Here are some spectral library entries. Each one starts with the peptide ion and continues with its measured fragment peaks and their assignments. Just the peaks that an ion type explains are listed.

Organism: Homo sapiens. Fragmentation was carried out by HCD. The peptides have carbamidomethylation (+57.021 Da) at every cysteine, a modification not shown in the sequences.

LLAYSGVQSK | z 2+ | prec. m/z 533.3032
129.103 2 y1-H2O
136.076 3 Y immonium
147.114 1 y1
199.181 67 a2
227.176 51 b2
234.145 5 y2
298.214 17 b3
344.194 2 y3-H2O
345.179 2 y3-NH3
362.205 5 y3
461.274 3 b4
476.757 3 y9^2
518.296 9 y5
605.327 25 b6
768.391 32 y7
839.428 100 y8
952.513 12 y9
Certainty: firm

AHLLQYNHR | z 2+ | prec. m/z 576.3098
110.071 17 H immonium
136.076 18 Y immonium
157.108 2 y1-H2O
158.092 6 y1-NH3
175.119 34 y1
181.109 20 a2
209.103 100 b2
223.155 10 int. HL-CO
251.150 8 int. HL
312.178 4 y2
322.187 40 b3
364.233 3 int. HLL
407.277 3 a4
426.221 3 y3
435.271 3 b4
540.788 7 y8^2
572.256 3 y4-NH3
589.282 12 y4
700.318 6 y5-NH3
717.344 27 y5
813.403 5 y6-NH3
830.427 54 y6
926.484 7 y7-NH3
943.511 62 y7
Certainty: firm

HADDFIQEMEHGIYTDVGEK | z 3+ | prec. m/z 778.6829
110.071 100 H immonium
120.080 6 F immonium
129.102 8 y1-H2O
130.086 11 y1-NH3
147.112 25 y1
181.108 24 a2
209.103 76 b2
258.145 8 y2-H2O
324.132 10 b3
333.176 41 y3
432.245 76 y4
439.155 32 b4
559.777 30 y10^2
586.224 27 b5
677.284 10 b11^2
677.781 11 b11^2+i
689.816 7 y12^2
699.308 34 b6
705.792 29 b12^2
772.675 24 precursor-H2O^3
811.371 21 y7
827.373 9 b7
943.388 9 b16-NH3^2
951.899 61 b16^2
956.405 25 b8
981.491 65 y9
1063.467 14 y18^2
1063.975 29 y18^2+i
1087.452 12 b9
1098.990 35 y19^2
1118.542 32 y10
1216.477 28 b10
1247.592 10 y11
Certainty: firm

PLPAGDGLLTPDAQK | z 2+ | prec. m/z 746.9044
101.072 7 Q immonium
129.103 25 y1-H2O
130.087 8 y1-NH3
141.102 21 int. PA-CO
147.113 13 y1
169.097 23 int. PA
183.149 62 a2
211.144 30 b2
226.119 13 int. PAG
258.145 5 y2-NH3
275.172 5 y2
341.146 29 int. PAGD
346.209 14 y3
511.252 13 int. PAGDGL
558.289 57 y5
632.830 10 y13-H2O^2
641.836 100 y13^2
659.337 31 y6
698.384 6 y14^2
772.421 28 y7
885.506 5 y8
942.526 21 y9
1057.555 6 y10
1114.575 33 y11
1185.612 18 y12
1282.665 39 y13
Certainty: firm